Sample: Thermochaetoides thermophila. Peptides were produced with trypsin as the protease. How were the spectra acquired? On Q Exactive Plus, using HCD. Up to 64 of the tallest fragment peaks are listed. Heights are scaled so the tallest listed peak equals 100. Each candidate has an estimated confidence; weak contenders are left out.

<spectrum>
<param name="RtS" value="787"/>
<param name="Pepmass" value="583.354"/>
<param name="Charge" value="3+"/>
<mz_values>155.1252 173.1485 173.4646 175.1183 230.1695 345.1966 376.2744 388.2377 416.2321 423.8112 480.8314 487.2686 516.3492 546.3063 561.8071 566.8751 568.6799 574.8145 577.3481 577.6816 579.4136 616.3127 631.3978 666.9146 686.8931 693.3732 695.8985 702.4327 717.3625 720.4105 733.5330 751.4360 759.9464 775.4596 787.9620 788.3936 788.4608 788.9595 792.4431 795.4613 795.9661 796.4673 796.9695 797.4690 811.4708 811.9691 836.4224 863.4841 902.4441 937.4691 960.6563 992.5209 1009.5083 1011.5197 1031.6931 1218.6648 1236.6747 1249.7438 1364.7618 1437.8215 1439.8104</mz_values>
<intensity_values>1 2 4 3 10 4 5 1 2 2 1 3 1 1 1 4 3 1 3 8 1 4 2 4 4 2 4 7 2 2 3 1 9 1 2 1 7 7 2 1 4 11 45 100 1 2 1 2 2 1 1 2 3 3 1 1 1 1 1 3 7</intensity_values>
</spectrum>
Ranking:
1) [TMT6plex]-DAAETANLK[TMT6plex]K[TMT6plex]: secure
Theoretical neutral mass: 1747.0448 Da
Backbone bonds with an ion: 9 of 9
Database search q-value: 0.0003
Taxon: Chaetomium thermophilum
Precursor neutral mass: 1747.040 Da
Fragment annotation: 230.1695 cleaved tag, 577.6816 precursor-NH3 3+, 702.4327 y9 2+, 376.2744 y1, 566.8751 y6 2+, 616.3127 b4, 666.9146 y8 2+, 686.8931 b9 2+, 345.1966 b1, 577.3481 precursor-H2O 3+, 487.2686 b3, 733.5330 y2, 416.2321 b2, 631.3978 y7 2+, 902.4441 b7, 717.3625 b5, 423.8112 y3 2+, 788.3936 b6, 516.3492 y5 2+, 960.6563 y4, 480.8314 y4 2+, 1031.6931 y5, 388.2377 a2
Further peaks fit a co-eluting peptide: [TMT6plex]-TNTFVAER/2 at m/z 583.82, with 175.1183 y1, 546.3063 b3, 693.3732 b4, 792.4431 b5, 836.4224 y7, 863.4841 b6, 992.5209 b7